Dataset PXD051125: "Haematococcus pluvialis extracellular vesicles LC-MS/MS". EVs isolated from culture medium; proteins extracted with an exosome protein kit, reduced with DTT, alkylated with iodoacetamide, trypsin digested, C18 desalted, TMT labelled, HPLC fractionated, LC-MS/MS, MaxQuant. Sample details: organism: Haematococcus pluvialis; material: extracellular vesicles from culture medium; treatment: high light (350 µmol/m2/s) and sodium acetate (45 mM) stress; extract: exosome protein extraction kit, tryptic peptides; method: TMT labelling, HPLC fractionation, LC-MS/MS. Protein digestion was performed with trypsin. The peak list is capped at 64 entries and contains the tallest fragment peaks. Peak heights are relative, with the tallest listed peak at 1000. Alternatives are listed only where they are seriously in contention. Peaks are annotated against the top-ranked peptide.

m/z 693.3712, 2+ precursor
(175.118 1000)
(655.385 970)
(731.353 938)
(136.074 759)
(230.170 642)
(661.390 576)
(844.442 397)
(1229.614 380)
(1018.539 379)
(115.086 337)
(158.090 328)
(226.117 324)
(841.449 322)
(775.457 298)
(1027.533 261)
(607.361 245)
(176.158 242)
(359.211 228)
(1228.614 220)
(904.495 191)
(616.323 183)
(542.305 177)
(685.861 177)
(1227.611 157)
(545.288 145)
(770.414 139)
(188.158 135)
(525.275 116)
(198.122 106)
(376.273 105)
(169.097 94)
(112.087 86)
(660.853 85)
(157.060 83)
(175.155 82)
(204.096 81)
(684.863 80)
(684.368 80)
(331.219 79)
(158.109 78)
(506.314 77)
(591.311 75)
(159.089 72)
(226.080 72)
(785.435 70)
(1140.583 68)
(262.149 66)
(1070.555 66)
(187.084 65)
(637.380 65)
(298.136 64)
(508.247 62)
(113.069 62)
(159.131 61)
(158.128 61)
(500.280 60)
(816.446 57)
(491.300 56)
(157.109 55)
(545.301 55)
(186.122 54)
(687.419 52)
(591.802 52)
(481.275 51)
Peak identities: imm R-NH3 = 112.087, y(1)-H2O = 157.109, y(1)-NH3 = 158.090, imm W = 159.089, y(1) = 175.118, internal-PQ-CO = 198.122, internal-PQ = 226.117, whole tag = 230.170, a(1) = 331.219, b(1) = 359.211, y(5)-NH3 = 525.275, y(5) = 542.305, b(2) = 545.288, b(3) = 616.323, y(6) = 655.385, prec-H2O²⁺ = 684.368, prec-NH3²⁺ = 684.863, b(4) = 731.353, y(7) = 770.414, a(5) = 816.446, y(8) = 841.449, b(5) = 844.442, y(9) = 1027.533, b(8) = 1140.583
Peptide: [+229.1629]-EWADLPQAAR [0.99]
PTMs: a TMT 6/10/11-plex tag on the N-terminus
Elemental formula: C59[13C]4H97N16[15N]O18
Calculated mass: 1384.7302 Da
Precursor mass error: -1.7 ppm
Backbone bonds with an ion: 7 of 9
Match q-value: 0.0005
Precursor neutral mass: 1384.728 Da
Residues whose order the peaks leave open: P6-A8